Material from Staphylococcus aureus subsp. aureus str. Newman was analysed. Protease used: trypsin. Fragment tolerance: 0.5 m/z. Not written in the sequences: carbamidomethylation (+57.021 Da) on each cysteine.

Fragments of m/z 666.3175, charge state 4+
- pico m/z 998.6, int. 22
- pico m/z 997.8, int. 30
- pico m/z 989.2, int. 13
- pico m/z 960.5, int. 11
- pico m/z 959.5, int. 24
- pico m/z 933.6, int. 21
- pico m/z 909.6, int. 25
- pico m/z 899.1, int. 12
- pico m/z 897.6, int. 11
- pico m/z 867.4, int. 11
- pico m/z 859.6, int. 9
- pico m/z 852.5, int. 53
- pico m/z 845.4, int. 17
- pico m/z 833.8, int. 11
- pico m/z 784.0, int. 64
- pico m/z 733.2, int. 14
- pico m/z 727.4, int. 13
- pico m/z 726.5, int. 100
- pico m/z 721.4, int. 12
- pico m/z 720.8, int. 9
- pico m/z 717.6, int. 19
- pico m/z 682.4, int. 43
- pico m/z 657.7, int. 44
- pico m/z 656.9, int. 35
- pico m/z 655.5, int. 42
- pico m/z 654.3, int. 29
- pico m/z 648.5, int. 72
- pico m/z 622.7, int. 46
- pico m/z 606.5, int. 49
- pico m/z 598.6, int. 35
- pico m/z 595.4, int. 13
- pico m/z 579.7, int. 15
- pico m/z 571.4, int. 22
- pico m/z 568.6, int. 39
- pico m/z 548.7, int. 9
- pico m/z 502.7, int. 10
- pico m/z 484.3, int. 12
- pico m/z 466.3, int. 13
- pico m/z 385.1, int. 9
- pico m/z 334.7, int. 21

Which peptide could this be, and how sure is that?
R[Label:13C(6)15N(4)]AVESEYNHDER[Label:13C(6)15N(4)]TEEEPSVLSR[Label:13C(6)15N(4)] - secure, 99%

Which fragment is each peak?
726.5: y12++, 784.0: y13++, 852.5: y14++, 606.5: b10++, 622.7: b15+++, 682.4: b6, 568.6: y14+++, 997.8: b16++, 909.6: y15++, 959.5: b8, 571.4: y5, 933.6: b15++, 717.6: y12-H2O++, 845.4: b7, 733.2: y18+++, 466.3: b4, 484.3: y4, 960.5: b8 isotope, 385.1: y3

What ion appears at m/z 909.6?
The peak at m/z 909.6 belongs to y15++, i.e. the last 15 residues (NHDERTEEEPSVLSR), charge 2+.

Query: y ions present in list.
y3, y4, y5, y12, y13, y14, y15 and y18.